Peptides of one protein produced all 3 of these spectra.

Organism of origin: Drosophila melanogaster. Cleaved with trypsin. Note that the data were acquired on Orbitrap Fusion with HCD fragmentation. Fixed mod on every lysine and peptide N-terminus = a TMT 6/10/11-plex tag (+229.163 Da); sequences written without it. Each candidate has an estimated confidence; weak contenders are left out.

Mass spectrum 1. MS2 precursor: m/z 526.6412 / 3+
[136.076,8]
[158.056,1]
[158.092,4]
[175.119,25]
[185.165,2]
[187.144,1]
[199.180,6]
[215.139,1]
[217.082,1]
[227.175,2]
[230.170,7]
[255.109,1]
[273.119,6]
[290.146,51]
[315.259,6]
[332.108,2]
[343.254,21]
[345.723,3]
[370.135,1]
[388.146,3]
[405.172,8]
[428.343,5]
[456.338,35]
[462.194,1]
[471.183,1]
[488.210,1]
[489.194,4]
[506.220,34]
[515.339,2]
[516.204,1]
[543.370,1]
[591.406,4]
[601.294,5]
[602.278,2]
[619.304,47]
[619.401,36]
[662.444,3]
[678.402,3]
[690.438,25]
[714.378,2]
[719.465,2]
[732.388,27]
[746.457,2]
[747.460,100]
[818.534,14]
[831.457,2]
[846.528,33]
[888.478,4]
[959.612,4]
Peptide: LIYAGVILTDDR
How sure: 99%
Annotation:
136.08	immonium Y
158.09	y1-17
175.12	y1
187.14	LT-28 internal
199.18	IL-28 internal
215.14	LT internal
217.08	TD internal
227.18	IL internal
230.17	whole tag
273.12	y2-17
290.15	y2
315.26	a1
332.11	TDD internal
343.25	b1
388.15	y3-17
405.17	y3
428.34	a2
456.34	b2
488.21	y4-18
489.19	y4-17
506.22	y4
591.41	a3
601.29	y5-18
602.28	y5-17
619.30	y5
619.40	b3
662.44	a4
690.44	b4
714.38	y6-18
719.47	a5
732.39	y6
747.46	b5
818.53	a6
831.46	y7
846.53	b6
888.48	y8
959.61	b7

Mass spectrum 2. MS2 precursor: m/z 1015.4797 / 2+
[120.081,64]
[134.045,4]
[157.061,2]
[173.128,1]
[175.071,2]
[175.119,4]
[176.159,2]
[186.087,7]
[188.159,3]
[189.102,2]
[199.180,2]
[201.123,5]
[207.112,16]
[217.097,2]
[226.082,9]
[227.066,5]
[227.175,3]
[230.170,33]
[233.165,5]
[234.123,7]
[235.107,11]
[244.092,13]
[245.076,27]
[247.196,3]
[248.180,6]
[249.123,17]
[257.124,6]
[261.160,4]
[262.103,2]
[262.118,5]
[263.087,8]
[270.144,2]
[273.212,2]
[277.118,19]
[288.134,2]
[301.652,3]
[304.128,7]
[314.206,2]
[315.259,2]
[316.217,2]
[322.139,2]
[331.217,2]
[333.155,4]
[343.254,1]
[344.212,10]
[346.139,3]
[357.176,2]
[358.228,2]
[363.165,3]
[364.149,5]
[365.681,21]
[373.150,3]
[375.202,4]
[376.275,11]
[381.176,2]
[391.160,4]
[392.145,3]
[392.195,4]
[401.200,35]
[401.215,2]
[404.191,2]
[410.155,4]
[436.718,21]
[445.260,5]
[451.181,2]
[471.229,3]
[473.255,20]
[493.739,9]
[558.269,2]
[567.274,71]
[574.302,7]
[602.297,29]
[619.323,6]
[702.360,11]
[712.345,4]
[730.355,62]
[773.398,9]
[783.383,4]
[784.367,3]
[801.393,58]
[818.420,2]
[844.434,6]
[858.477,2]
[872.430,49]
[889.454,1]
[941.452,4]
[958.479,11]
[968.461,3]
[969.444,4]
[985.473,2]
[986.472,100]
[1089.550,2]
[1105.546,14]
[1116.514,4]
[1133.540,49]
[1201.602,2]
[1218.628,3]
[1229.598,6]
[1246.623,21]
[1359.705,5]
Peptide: NEEQAANFLLSSSFED
How sure: 99%
Annotation:
120.08	immonium F
134.05	y1
157.06	SS-18 internal
173.13	LS-28 internal
175.07	SS internal
186.09	AN internal
199.18	LL-28 internal
201.12	LS internal
207.11	SF-28 internal
217.10	SF-18 internal
227.18	LL internal
230.17	whole tag
233.17	FL-28 internal
234.12	NF-28 internal
235.11	SF internal
244.09	SSS-18 internal
245.08	y2-18
249.12	FE-28 internal
257.12	AAN internal
261.16	FL internal
262.10	SSS internal
262.12	NF internal
263.09	y2
277.12	FE internal
304.13	SSF-18 internal
314.21	LLS internal
316.22	a1
322.14	SSF internal
333.16	ANF internal
344.21	b1
346.14	SFE-18 internal
364.15	SFE internal
375.20	NFL internal
392.15	y3-18
404.19	AANF internal
410.16	y3
445.26	a2
451.18	SSFE internal
473.26	b2
574.30	a3
602.30	b3
702.36	a4
712.35	b4-18
730.36	b4
773.40	a5
783.38	b5-18
784.37	b5-17
801.39	b5
844.43	a6
872.43	b6
958.48	a7
968.46	b7-18
969.44	b7-17
986.47	b7
1105.55	a8
1116.51	b8-17
1133.54	b8
1218.63	a9
1229.60	b9-17
1246.62	b9
1359.71	b10

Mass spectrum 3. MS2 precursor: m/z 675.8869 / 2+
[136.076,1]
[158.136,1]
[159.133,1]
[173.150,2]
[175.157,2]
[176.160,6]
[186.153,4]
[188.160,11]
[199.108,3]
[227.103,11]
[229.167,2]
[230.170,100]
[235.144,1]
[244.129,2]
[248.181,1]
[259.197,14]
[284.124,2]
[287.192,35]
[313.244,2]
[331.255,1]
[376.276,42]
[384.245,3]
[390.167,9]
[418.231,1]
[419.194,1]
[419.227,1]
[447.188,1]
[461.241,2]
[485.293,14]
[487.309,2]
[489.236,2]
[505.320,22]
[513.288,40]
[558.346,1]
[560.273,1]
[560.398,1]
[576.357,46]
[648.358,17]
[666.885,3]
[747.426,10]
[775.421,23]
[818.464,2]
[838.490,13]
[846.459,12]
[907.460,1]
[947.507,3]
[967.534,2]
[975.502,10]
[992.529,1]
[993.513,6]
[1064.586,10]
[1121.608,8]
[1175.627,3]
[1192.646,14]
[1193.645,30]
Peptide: GPEYVAEK
How sure: 99%
Annotation:
136.08	immonium Y
199.11	PE-28 internal
227.10	PE internal
230.17	whole tag
259.20	a1
287.19	b1
376.28	y1
384.25	b2
390.17	PEY internal
485.29	a3
487.31	y2-18
489.24	PEYV internal
505.32	y2
513.29	b3
558.35	y3-18
560.27	PEYVA internal
576.36	y3
666.89	parent-18^2+
747.43	a5
775.42	b5
818.46	a6
838.49	y5
846.46	b6
947.51	a7
967.53	y6
975.50	b7
1064.59	y7

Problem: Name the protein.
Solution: UV excision repair protein RAD23 (Rad23, Q9XZE0).

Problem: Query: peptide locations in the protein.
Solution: GPEYVAEK (35-42), LIYAGVILTDDR (45-56), NEEQAANFLLSSSFED (399-414).

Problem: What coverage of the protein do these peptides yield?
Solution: Covered residues: 36/414 (9%).